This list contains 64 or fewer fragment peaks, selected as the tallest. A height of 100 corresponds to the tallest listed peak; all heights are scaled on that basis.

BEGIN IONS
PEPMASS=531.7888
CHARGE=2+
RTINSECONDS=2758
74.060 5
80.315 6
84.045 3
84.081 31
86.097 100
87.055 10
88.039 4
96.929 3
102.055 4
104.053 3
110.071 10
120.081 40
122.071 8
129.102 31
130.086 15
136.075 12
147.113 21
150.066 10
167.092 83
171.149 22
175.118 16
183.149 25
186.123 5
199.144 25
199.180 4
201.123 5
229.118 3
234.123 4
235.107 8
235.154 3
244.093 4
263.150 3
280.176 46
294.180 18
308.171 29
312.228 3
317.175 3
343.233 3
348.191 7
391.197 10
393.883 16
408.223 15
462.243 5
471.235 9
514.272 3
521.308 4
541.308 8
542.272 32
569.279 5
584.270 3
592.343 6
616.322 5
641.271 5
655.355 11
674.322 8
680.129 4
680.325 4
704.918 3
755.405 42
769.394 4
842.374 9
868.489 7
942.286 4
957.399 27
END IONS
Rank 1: [Carbamidomethyl]-HIYAINFK
Probability: 0.65
Competing matches: H[Carbamidomethyl]IYAINFK (prob. 0.25)
Same sequence; the site is what is uncertain.
Source protein: Voltage-dependent anion-selective channel,putative (G4M1U8); Residues: 167-174; Taxon: Schistosoma mansoni; Measured neutral mass: 1061.563 Da
Ion assignments (first sequence):
immonium L/I: 86.097
a(1): 167.092
a(2): 280.176
y(6): 755.405
immonium F: 120.081
b(4): 542.272
y(1)-H2O: 129.102
immonium K-NH3: 84.081
b(2): 308.171
y(1): 147.113
y(2): 294.180
y(3): 408.223
y(1)-NH3: 130.086
immonium Y: 136.075
b(5): 655.355
immonium N: 87.055
immonium H: 110.071
y(3)-NH3: 391.197
b(3): 471.235
int YA: 235.107
int IYA: 348.191
y(7): 868.489
y(5): 592.343
y(4): 521.308
b(6): 769.394
a(4): 514.272

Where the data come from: The sample analysed here came from Schistosoma mansoni. Dissected worm fragments were sonicated, denatured with RapiGest, reduced, alkylated and trypsin-digested; 700 ng of peptides per run were separated over a 90 min gradient on a Q Exactive HF in positive mode with Top16 DDA. For digestion, trypsin was used. Measured on Q Exactive HF.